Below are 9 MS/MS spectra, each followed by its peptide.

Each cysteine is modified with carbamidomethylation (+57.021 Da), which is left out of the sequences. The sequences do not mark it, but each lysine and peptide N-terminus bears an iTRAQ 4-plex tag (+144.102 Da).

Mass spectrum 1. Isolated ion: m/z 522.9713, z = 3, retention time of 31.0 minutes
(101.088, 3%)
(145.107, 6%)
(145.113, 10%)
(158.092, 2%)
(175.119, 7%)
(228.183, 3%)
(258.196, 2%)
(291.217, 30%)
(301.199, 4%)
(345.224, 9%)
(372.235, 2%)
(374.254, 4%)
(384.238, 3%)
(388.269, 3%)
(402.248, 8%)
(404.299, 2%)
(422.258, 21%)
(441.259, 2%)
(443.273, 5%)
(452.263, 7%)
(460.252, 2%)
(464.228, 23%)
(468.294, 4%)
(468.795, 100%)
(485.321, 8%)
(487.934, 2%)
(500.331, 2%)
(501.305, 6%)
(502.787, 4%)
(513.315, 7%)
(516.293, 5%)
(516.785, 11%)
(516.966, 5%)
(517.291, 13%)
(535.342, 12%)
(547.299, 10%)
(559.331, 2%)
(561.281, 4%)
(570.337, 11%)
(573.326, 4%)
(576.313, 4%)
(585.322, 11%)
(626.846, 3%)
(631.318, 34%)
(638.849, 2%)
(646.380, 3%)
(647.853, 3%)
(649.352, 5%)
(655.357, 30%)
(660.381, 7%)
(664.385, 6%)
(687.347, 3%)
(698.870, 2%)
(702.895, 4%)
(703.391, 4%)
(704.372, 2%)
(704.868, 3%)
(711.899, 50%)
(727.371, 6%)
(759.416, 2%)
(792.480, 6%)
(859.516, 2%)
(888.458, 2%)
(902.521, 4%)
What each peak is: 258.196 (b(1)), 291.217 (y(1)), 374.254 (a(3)), 384.238 (b(3)-H2O), 402.248 (b(3)), 422.258 (y(2)), 452.263 (b(6) 2+), 468.795 (y(5) 2+), 516.293 (b(4)), 516.785 (b(7) 2+), 516.966 (precursor-H2O 3+), 517.291 (precursor-NH3 3+), 535.342 (y(3)), 573.326 (b(8) 2+), 626.846 (y(8) 2+), 631.318 (b(5)), 638.849 (b(9) 2+), 646.380 (y(4)-H2O), 655.357 (y(9) 2+), 664.385 (y(4))
Sequence: LGSNDKEIMK
Est. probability: 99%
Competing matches: none found
Mods: only the fixed ones; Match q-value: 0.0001; Precursor neutral mass: 1565.892 Da; Order taken from the database: none

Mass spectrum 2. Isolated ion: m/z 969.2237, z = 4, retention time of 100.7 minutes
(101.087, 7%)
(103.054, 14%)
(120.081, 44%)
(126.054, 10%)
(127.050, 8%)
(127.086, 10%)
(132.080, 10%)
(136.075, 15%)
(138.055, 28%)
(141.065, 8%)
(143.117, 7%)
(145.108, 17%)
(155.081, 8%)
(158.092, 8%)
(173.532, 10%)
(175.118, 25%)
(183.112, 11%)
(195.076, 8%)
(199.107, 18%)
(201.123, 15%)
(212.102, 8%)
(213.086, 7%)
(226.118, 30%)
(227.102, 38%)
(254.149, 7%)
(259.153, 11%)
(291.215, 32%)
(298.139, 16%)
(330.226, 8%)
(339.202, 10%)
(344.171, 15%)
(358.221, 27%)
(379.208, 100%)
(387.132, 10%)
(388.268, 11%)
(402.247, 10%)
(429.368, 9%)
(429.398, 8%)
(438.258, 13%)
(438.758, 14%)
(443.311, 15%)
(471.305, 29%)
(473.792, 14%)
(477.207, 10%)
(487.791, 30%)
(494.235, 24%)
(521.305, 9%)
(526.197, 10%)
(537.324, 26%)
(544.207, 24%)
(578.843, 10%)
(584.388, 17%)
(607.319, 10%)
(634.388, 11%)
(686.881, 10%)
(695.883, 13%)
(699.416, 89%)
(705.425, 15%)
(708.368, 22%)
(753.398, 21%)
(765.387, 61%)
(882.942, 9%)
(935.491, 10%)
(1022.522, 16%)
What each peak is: 120.081 (F immonium), 145.108 (tag ion), 158.092 (y(1)-NH3), 175.118 (y(1)), 298.139 (int PEA), 379.208 (y(3)), 387.132 (int CPE), 438.258 (b(5) 2+), 438.758 (b(5) 2+ iso1), 477.207 (y(4)-NH3), 487.791 (b(6) 2+), 494.235 (y(4)), 537.324 (b(7) 2+), 544.207 (int PEAMD), 578.843 (b(8)-H2O 2+), 607.319 (y(5)), 686.881 (b(10)-H2O 2+), 695.883 (b(10) 2+), 708.368 (y(6)), 753.398 (b(11) 2+), 765.387 (y(7)), 882.942 (b(14) 2+), 935.491 (y(9)), 1022.522 (y(10))
Sequence: EVTKEVVTSEDGSDCPEAMDLGTLSGIGTLDGFR
Est. probability: 90%
Competing matches: none found
Mods: only the fixed ones; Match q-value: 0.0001; Precursor neutral mass: 3872.866 Da; Order taken from the database: E1-E5, T8-E10, G12-D14, C15-L24, G26-I27, G32-F33

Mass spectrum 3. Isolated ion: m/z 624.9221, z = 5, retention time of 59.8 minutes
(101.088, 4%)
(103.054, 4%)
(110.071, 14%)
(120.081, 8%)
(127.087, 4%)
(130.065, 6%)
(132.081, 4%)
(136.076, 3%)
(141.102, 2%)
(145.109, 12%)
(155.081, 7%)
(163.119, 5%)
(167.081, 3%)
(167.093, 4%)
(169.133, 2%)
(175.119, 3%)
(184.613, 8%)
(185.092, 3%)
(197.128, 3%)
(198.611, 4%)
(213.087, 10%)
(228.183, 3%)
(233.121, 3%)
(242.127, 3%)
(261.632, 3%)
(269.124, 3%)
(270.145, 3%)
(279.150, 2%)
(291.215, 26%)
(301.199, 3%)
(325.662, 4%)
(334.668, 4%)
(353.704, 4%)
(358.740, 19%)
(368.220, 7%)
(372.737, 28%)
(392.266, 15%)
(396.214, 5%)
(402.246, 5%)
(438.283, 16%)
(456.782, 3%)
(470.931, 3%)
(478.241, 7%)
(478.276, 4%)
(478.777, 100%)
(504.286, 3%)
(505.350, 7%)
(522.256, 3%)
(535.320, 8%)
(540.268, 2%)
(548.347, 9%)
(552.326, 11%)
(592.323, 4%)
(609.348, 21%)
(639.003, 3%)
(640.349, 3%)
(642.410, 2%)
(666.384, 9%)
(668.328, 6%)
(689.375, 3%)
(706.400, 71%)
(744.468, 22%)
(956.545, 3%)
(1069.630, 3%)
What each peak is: 110.071 (H immonium), 120.081 (F immonium), 145.109 (tag ion), 198.611 (b(3) 2+), 233.121 (b(4)-H2O 2+), 242.127 (b(4) 2+), 261.632 (b(5)-H2O 2+), 291.215 (y(1)), 325.662 (b(6)-H2O 2+), 334.668 (b(6) 2+), 368.220 (a(3)), 392.266 (y(2)), 396.214 (b(3)), 505.350 (y(3)), 522.256 (b(5)-H2O), 540.268 (b(5)), 642.410 (y(4)), 668.328 (b(6))
Sequence: GGHSGQLGPSSVAPSFRPEDELEHLTK
Est. probability: 90%
Competing matches: none found
Mods: only the fixed ones; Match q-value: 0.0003; Precursor neutral mass: 3119.574 Da; Order taken from the database: G1-H3, L7-E23

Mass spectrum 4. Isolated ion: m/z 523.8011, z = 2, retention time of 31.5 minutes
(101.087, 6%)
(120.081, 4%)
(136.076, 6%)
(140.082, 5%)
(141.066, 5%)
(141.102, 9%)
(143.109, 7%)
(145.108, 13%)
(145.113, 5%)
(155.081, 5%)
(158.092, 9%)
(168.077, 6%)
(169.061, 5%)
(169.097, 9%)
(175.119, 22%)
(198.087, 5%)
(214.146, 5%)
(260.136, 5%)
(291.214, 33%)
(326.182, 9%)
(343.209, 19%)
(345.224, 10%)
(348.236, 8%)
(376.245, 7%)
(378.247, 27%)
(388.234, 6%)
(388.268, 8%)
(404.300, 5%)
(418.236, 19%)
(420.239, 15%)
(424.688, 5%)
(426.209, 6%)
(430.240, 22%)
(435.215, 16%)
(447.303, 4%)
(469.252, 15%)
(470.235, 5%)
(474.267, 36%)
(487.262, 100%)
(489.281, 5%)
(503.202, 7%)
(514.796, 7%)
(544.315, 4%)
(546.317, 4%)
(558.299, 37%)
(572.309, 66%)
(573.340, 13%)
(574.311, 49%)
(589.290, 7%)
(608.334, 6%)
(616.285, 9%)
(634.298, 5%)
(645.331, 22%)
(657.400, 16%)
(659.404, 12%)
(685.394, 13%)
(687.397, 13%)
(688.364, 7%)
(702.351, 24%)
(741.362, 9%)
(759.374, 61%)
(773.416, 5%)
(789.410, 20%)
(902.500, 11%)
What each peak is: 145.108 (tag ion), 158.092 (y(1)-NH3), 175.119 (y(1)), 345.224 (y(3)), 474.267 (y(4)), 514.796 (precursor-H2O 2+), 573.340 (b(4)), 589.290 (y(5)), 688.364 (y(6)), 773.416 (b(6)), 789.410 (y(7))
Sequence: LTVDEAVR
Est. probability: 90%
Competing matches: none found
Mods: only the fixed ones; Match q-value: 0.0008; Precursor neutral mass: 1045.588 Da; Order taken from the database: none

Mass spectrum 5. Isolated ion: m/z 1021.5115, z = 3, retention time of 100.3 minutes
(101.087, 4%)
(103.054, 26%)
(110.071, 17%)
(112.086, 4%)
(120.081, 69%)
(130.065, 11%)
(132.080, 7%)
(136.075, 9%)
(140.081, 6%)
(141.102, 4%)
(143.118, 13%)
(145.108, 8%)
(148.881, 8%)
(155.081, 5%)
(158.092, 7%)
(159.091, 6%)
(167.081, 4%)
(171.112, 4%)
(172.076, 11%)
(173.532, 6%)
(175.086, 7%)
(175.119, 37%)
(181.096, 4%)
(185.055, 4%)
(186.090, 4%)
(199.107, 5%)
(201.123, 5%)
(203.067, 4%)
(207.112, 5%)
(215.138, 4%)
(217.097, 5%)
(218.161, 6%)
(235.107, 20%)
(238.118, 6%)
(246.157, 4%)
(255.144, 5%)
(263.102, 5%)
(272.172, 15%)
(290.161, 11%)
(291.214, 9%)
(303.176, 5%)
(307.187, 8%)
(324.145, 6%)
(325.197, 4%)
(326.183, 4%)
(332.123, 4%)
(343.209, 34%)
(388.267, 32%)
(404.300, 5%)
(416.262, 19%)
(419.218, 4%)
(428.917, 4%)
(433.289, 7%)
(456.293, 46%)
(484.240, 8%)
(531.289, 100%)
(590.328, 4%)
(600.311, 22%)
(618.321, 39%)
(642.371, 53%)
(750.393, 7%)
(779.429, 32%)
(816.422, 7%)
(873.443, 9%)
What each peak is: 110.071 (H immonium), 112.086 (R-NH3 immonium), 120.081 (F immonium), 143.118 (int GL-CO), 145.108 (tag ion), 158.092 (y(1)-NH3), 159.091 (W immonium), 171.112 (int GL), 175.119 (y(1)), 181.096 (int PT-H2O), 185.055 (int DS-H2O), 199.107 (int PT), 201.123 (int TV), 203.067 (int DS), 207.112 (int FS-CO), 215.138 (int IT), 217.097 (int FS-H2O), 218.161 (a(1)), 235.107 (int FS), 246.157 (b(1)), 255.144 (y(2)-NH3), 263.102 (int DF), 272.172 (y(2)), 303.176 (b(2)), 324.145 (int HW), 325.197 (y(3)-H2O), 326.183 (y(3)-NH3), 343.209 (y(3)), 388.267 (a(3)), 416.262 (b(3)), 456.293 (y(4)), 484.240 (int PTGID), 531.289 (b(4)), 590.328 (a(5)), 600.311 (b(5)-H2O), 618.321 (b(5)), 642.371 (y(5)), 750.393 (y(13) 2+), 779.429 (y(6)), 816.422 (b(7)), 873.443 (b(8))
Sequence: TGLDSPTGIDFSDITANSFTVHWIAPR
Est. probability: 99%
Competing matches: none found
Mods: only the fixed ones; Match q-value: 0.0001; Precursor neutral mass: 3061.513 Da; Order taken from the database: P6-T7, I9-I14, T15-V21

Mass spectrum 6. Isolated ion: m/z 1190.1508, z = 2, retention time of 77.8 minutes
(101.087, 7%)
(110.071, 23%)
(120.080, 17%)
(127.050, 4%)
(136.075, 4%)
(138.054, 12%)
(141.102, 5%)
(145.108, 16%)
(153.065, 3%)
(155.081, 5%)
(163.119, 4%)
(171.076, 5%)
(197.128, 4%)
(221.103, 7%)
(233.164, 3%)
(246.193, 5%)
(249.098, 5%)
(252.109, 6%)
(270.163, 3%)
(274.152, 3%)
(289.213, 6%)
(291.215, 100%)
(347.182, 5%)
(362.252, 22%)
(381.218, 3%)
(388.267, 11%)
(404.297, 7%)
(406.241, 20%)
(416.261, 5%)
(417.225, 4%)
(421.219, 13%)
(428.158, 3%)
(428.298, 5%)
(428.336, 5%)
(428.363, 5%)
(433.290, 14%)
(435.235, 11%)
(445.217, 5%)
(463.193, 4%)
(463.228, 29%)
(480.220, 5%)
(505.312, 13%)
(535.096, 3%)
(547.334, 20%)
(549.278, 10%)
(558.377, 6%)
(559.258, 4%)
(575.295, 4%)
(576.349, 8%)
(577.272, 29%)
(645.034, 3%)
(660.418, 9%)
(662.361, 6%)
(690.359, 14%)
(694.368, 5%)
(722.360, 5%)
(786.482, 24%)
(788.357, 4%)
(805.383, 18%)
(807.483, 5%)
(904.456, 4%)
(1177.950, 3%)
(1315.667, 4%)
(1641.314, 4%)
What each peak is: 120.080 (F immonium), 145.108 (tag ion), 274.152 (b(1)), 291.215 (y(1)), 406.241 (y(2)), 421.219 (b(2)), 505.312 (y(3)), 575.295 (b(4)), 576.349 (y(4)), 694.368 (a(5)), 722.360 (b(5)), 786.482 (y(6))
Sequence: EFPGFLENQKDPLAVDK
Est. probability: 99%
Competing matches: none found
Mods: only the fixed ones; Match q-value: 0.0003; Precursor neutral mass: 2378.287 Da; Order taken from the database: P3-G4, L6-D11, P12-L13

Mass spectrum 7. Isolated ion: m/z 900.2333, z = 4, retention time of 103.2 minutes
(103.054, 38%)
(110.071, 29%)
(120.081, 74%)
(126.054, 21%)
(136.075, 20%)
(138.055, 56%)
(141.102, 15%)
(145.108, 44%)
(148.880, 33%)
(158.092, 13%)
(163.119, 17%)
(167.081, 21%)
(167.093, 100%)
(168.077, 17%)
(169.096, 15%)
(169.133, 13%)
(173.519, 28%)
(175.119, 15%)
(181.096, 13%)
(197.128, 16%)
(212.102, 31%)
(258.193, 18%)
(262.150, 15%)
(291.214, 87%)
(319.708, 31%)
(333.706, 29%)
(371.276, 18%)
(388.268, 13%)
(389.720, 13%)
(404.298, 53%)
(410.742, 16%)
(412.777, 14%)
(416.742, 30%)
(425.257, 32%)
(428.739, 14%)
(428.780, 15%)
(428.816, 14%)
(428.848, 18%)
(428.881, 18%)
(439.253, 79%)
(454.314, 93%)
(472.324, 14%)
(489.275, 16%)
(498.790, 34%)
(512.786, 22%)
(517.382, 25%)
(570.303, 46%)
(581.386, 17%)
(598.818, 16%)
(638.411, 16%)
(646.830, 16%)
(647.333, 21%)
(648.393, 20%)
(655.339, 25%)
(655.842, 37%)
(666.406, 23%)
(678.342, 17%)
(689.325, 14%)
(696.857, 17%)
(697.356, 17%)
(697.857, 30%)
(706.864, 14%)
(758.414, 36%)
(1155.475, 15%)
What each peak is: 110.071 (H immonium), 120.081 (F immonium), 145.108 (tag ion), 158.092 (y(1)-NH3), 175.119 (y(1)), 258.193 (b(1)), 262.150 (y(2)), 371.276 (b(2)), 410.742 (b(6) 2+), 454.314 (b(3)-H2O), 472.324 (b(3)), 489.275 (y(4)), 758.414 (y(7))
Sequence: IITHPNFNGNTLDNDIMLIKLSSPATLNSR
Est. probability: 90%
Competing matches: none found
Mods: only the fixed ones; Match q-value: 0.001; Precursor neutral mass: 3596.904 Da; Order taken from the database: H4-N6, F7-S23, P24-T26, L27-N28

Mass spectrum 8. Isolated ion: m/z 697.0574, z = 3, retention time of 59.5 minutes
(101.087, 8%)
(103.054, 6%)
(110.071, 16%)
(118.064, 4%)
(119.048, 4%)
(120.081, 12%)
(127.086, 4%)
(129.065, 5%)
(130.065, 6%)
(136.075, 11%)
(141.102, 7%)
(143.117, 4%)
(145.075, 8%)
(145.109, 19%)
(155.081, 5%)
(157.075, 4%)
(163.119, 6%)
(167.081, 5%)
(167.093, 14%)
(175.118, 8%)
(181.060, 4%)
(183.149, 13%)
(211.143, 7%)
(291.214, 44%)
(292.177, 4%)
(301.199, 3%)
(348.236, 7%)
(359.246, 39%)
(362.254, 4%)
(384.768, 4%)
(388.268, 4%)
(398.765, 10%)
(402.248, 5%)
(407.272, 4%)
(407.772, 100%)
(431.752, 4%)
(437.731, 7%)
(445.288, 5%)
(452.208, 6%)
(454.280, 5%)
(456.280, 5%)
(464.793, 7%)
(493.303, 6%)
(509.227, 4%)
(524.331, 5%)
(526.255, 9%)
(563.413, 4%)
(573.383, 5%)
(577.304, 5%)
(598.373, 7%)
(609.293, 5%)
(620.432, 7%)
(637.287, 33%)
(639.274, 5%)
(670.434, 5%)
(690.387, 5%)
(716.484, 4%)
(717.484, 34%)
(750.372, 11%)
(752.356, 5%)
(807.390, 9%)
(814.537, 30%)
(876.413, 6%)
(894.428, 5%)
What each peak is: 120.081 (F immonium), 127.086 (int PG-CO), 145.109 (tag ion), 155.081 (int PG), 183.149 (int PL-CO), 211.143 (int PL), 291.214 (y(1)), 292.177 (b(1)), 359.246 (y(4) 2+), 407.772 (y(5) 2+), 452.208 (b(2)), 456.280 (y(6)-NH3 2+), 464.793 (y(6) 2+), 493.303 (y(7) 2+), 509.227 (b(3)), 524.331 (int PPGK), 563.413 (y(2)), 598.373 (y(9) 2+), 609.293 (a(4)), 620.432 (y(3)), 637.287 (b(4)), 717.484 (y(4)), 750.372 (b(5)), 807.390 (b(6)), 814.537 (y(5)), 876.413 (b(7)-H2O), 894.428 (b(7))
Sequence: FCGQLGSPLGNPPGKK
Est. probability: 99%
Competing matches: none found
Mods: only the fixed ones; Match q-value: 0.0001; Precursor neutral mass: 2088.150 Da; Order taken from the database: P8-L9

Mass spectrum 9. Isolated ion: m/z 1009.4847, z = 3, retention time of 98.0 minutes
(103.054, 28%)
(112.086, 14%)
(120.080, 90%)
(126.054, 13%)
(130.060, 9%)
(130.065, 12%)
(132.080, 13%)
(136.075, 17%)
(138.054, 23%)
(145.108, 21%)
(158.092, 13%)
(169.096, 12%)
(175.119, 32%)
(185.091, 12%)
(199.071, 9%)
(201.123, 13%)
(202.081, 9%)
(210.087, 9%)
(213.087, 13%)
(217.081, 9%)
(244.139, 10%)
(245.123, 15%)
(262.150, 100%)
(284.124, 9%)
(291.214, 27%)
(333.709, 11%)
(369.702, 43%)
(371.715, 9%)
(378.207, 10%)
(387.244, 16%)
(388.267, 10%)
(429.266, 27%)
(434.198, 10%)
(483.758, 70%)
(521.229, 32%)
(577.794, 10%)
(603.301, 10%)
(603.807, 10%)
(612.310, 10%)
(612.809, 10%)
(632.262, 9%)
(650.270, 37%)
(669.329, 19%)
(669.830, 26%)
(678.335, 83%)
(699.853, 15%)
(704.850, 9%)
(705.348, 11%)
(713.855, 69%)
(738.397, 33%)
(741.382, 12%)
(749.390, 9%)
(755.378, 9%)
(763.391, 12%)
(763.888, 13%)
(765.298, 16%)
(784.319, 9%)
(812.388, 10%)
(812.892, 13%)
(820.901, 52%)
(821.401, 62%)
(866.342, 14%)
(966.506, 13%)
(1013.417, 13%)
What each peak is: 112.086 (R-NH3 immonium), 120.080 (F immonium), 145.108 (tag ion), 158.092 (y(1)-NH3), 175.119 (y(1)), 185.091 (int PD-CO), 199.071 (int DT-H2O), 202.081 (int SN), 213.087 (int PD), 217.081 (int DT), 244.139 (y(2)-H2O), 245.123 (y(2)-NH3), 262.150 (y(2)), 369.702 (b(5) 2+), 429.266 (b(2)), 434.198 (y(4)), 483.758 (b(7) 2+), 521.229 (y(5)), 577.794 (b(9) 2+), 612.310 (b(10)-H2O 2+), 612.809 (b(10)-NH3 2+), 632.262 (y(6)-H2O), 650.270 (y(6)), 669.329 (b(11)-H2O 2+), 669.830 (b(11)-NH3 2+), 678.335 (b(11) 2+), 704.850 (b(12)-H2O 2+), 705.348 (b(12)-NH3 2+), 713.855 (b(12) 2+), 738.397 (b(5)), 763.391 (b(13) 2+), 763.888 (b(13) 2+ iso1), 765.298 (y(7)), 812.388 (b(14)-NH3 2+), 812.892 (b(14)-NH3 2+ iso1), 820.901 (b(14) 2+), 821.401 (b(14) 2+ iso1), 866.342 (y(8)), 966.506 (b(7)), 1013.417 (y(9))
Sequence: QRPPDLDTSSNAVDLLFFTDESGDSR
Est. probability: 99%
Competing matches: none found
Mods: only the fixed ones; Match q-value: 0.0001; Precursor neutral mass: 3025.432 Da; Order taken from the database: Q1-R2, P3-D5, L6-D7, T8-S9, S10-N11, L15-F17, G23-D24

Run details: Species of origin: Homo sapiens. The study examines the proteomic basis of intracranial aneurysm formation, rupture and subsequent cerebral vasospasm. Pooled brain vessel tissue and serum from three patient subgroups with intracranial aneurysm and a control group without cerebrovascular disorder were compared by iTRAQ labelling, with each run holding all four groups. Recorded for this sample: material: brain vessel tissue; groups in itraq mix: control and three intracranial aneurysm subgroups (pooled). Proteins were subjected to digestion with trypsin. Spectra from LTQ Orbitrap, fragmentation method HCD.